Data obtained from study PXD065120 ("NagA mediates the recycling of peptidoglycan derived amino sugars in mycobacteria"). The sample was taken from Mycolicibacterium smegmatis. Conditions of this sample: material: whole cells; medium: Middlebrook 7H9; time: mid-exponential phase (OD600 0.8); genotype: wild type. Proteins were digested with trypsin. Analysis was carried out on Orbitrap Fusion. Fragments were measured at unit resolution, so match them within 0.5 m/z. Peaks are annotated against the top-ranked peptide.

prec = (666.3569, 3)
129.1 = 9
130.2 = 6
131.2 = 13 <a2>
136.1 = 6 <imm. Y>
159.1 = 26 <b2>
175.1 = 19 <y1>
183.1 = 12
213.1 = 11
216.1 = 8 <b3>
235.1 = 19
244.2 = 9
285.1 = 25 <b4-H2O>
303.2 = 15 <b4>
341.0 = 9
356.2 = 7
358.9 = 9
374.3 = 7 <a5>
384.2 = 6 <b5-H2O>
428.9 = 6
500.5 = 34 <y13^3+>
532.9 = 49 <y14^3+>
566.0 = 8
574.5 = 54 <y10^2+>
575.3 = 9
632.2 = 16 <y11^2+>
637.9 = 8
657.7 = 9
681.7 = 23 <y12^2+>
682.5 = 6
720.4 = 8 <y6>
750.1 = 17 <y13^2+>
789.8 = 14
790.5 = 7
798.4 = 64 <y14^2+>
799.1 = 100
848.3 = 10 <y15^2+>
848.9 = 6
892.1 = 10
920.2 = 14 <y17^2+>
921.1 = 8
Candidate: SAGSVPHVDGLTRPTYALR
Confidence: firm
Modifications: none
Error: -0.1 ppm
Bond coverage: 10 of 18
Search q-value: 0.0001
Measured neutral mass: 1996.049 Da